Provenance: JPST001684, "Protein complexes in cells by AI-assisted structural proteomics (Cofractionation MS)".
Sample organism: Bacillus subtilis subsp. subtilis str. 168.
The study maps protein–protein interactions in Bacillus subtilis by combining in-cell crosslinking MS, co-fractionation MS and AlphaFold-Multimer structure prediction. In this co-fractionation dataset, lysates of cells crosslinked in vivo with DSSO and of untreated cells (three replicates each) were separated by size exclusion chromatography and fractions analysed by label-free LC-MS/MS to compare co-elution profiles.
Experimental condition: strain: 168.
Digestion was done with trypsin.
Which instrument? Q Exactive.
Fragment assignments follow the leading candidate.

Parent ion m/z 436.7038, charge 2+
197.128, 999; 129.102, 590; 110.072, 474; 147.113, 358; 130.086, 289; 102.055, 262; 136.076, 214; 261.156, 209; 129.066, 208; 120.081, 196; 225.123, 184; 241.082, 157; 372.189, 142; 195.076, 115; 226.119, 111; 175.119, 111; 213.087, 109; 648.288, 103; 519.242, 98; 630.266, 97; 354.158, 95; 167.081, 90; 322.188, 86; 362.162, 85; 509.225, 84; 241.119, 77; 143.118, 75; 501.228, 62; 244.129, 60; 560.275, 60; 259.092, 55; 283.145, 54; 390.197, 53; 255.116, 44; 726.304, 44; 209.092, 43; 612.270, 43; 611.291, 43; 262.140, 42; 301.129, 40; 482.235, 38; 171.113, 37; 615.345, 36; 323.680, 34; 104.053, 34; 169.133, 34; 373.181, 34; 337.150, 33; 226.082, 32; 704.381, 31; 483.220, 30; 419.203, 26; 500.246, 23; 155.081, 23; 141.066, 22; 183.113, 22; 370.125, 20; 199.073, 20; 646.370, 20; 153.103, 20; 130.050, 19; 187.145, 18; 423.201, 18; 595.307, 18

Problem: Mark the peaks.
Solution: 197.13 = a2; 129.10 = y1-H2O; 147.11 = y1; 130.09 = y1-NH3; 102.06 = E immonium; 261.16 = y2; 225.12 = b2; 372.19 = y3-H2O; 648.29 = y5; 519.24 = y4; 630.27 = y5-H2O; 501.23 = y4-H2O; 244.13 = y2-NH3; 390.20 = y3; 726.30 = b6

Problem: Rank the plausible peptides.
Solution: (pyro)-QIEEENK [99%]